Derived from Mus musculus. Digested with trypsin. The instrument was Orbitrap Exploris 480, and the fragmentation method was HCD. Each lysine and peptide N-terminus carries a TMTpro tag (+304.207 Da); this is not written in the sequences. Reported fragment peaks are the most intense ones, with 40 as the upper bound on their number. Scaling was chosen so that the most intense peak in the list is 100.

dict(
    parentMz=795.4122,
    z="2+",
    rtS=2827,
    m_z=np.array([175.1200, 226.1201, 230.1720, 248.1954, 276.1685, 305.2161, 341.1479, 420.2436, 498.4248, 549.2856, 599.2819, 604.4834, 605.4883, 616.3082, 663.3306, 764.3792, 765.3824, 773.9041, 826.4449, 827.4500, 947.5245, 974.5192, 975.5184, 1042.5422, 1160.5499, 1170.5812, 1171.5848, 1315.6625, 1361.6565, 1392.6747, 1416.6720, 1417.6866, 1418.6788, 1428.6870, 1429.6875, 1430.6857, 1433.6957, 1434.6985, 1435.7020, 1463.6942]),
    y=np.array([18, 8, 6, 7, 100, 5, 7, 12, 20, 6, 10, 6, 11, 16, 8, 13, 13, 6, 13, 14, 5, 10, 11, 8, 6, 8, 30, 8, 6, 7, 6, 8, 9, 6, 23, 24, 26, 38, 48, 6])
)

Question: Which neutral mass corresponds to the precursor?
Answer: From (m/z − 1.00728) × 2 we get 1588.810 Da.

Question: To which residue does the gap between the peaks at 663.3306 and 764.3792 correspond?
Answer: That is a gap of 101.0486, so it matches threonine (T) (residue mass 101.0477).

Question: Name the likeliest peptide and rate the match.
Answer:
- DENTPIPQDTR (0.99)

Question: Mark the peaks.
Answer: 175.1200 y(1), 276.1685 y(2), 305.2161 cleaved tag, 341.1479 internal PQD, 420.2436 b(1), 549.2856 b(2), 599.2819 y(5)-NH3, 616.3082 y(5), 663.3306 b(3), 764.3792 b(4), 826.4449 y(7), 827.4500 y(7) M+1, 974.5192 b(6), 975.5184 b(6) M+1, 1170.5812 y(10)

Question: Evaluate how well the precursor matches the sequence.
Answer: A theoretical m/z of 795.4082 puts the error at +5.1 ppm.

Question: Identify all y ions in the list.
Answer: y1, y2, y5, y7 and y10.

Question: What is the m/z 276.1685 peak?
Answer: The ion y(2) gives the peak at m/z 276.1685; it corresponds to the last 2 residues (TR), charge 1+.